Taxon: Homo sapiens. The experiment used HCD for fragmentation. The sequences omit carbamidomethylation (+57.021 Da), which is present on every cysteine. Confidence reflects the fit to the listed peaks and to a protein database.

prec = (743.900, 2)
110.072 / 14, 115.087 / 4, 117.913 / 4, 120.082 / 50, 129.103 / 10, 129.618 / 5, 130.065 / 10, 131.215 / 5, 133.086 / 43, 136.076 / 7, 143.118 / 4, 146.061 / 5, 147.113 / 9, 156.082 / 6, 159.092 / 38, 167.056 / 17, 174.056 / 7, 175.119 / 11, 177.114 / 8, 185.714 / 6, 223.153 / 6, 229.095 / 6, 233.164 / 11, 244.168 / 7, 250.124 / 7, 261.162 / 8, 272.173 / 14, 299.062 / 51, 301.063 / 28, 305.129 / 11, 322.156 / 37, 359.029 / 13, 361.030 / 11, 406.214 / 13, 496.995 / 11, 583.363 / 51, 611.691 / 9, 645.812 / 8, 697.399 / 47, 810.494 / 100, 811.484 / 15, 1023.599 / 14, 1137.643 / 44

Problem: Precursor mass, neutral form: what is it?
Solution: By the relation M = (m/z − 1.00728) × 2, M is 1485.785 Da.

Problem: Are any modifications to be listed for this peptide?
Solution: The answer is no.

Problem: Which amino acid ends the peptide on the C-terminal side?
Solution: R, that is, arginine.

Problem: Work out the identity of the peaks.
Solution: 175.119: y1 +R | 272.173: y2 +P | 583.363: y5 +PTL | 697.399: y6 +N | 810.494: y7 +I | 1023.599: y9 +NV | 1137.643: y10 +N | 322.156: a2 | 229.095: internal-NN | 136.076: Imm-Y | 159.092: Imm-W

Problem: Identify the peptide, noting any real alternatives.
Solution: WYNNVINPTLPR
Chance of being right: 99%